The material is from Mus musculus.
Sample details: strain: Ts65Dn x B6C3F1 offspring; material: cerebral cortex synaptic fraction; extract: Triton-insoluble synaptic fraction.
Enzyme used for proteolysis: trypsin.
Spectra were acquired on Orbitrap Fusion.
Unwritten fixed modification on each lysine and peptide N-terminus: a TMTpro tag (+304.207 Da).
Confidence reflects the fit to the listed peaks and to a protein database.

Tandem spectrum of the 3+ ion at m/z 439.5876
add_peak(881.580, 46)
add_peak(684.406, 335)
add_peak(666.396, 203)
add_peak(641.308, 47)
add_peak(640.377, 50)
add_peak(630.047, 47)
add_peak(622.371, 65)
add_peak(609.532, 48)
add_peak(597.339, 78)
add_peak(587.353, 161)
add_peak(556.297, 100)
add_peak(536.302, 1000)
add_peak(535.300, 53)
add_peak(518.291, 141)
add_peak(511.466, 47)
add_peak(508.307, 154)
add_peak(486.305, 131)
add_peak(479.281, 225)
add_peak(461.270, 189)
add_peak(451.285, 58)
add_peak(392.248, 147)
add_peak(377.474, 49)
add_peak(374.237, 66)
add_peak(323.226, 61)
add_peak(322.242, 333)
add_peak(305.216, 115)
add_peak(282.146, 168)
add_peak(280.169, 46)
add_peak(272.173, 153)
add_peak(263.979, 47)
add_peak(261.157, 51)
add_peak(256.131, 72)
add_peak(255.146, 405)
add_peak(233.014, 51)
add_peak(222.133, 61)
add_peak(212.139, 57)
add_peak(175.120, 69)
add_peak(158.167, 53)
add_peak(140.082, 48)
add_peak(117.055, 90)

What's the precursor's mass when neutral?
Result 1315.741 Da; calc: (m/z − 1.00728) × 3.

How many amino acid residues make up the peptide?
Residue count: 10.

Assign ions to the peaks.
{"175.120": "y1 +R", "272.173": "y2 +P", "486.305": "y4 +TI", "587.353": "y5 +T", "684.406": "y6 +P", "261.157": "y7+++ +P", "392.248": "b1 +S", "479.281": "b2 +S", "536.302": "b3 +G", "255.146": "y2-NH3", "666.396": "y6-H2O", "461.270": "b2-H2O", "518.291": "b3-H2O", "451.285": "a2", "508.307": "a3", "305.216": "whole tag"}

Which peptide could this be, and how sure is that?
SSGPPTTIPR
Conf.: 0.99
Also possible: -